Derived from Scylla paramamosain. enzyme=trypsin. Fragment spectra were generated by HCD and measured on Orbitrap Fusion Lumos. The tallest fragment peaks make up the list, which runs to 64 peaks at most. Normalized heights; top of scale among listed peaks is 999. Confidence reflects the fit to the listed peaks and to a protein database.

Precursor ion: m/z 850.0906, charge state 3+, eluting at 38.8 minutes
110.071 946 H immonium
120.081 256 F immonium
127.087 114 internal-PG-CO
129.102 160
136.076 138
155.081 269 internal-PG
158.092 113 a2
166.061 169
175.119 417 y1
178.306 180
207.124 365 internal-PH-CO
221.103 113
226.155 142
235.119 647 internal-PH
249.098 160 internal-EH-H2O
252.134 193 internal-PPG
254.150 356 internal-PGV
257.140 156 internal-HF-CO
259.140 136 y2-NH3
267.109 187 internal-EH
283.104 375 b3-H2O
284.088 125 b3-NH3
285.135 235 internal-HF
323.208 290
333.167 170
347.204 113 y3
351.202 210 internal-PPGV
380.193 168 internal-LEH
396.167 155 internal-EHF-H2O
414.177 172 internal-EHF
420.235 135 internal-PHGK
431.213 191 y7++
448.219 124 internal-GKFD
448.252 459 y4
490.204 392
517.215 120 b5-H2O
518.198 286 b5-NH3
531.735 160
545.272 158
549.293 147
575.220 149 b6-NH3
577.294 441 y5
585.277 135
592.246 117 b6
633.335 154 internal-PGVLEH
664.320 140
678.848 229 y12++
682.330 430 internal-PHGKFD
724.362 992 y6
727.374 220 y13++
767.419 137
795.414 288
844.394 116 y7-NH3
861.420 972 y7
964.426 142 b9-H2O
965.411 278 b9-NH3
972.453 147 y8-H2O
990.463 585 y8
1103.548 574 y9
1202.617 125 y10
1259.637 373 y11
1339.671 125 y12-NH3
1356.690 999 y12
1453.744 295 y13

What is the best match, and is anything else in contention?
1) QGDPHGKFDLPPGVLEHFETATR: 99%

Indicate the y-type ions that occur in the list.
y1, y3, y4, y5, y6, y7, y8, y9, y10, y11, y12 and y13.

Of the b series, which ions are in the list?
b6.

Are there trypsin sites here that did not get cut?
1, located after K7.

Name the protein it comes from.
Tyrosinase copper-binding domain-containing protein (O3P69_015072, A0AAW0T4A0), residues 377 to 399; the same sequence is also encoded elsewhere (other genes: 1).